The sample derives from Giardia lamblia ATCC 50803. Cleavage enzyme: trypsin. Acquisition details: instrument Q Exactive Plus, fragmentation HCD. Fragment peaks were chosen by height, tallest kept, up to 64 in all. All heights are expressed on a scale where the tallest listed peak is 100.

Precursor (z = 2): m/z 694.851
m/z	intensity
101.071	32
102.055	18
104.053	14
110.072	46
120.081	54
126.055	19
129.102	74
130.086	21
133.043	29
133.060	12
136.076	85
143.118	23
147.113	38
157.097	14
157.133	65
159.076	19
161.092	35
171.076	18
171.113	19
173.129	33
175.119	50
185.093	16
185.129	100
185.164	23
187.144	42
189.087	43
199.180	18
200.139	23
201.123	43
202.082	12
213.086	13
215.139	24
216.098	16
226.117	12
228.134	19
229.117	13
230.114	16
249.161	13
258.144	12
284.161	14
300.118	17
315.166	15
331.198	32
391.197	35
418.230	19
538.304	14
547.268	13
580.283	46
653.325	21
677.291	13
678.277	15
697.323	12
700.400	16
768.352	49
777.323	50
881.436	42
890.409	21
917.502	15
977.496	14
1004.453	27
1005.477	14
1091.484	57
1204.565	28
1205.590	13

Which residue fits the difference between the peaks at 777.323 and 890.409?
That is a gap of 113.086, so it matches leucine or isoleucine (L/I) (residue mass 113.084).

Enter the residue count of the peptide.
It contains 13 residues.

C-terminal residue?
Lysine, i.e. K.

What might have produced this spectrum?
IALSNIDDESPSK
Match probability: 99%

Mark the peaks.
  185.129 b2
  129.102 y1-H2O
  157.133 a2
  1091.484 y10
  777.323 y7
  147.113 y1
  331.198 y3
  1204.565 y11
  1004.453 y9
  130.086 y1-NH3
  890.409 y8
  418.230 y4
  102.055 imm E
  315.166 internal-LSN
  547.268 y5

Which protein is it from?
Uncharacterized protein (GL50803_0016504, A8BA54, Giardia intestinalis), residues 662 to 674.

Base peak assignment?
At m/z 185.129 the ion is b2, which denotes the first 2 residues (IA), charge 1+.

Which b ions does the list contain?
b2.

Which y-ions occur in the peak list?
y1, y3, y4, y5, y7, y8, y9, y10 and y11.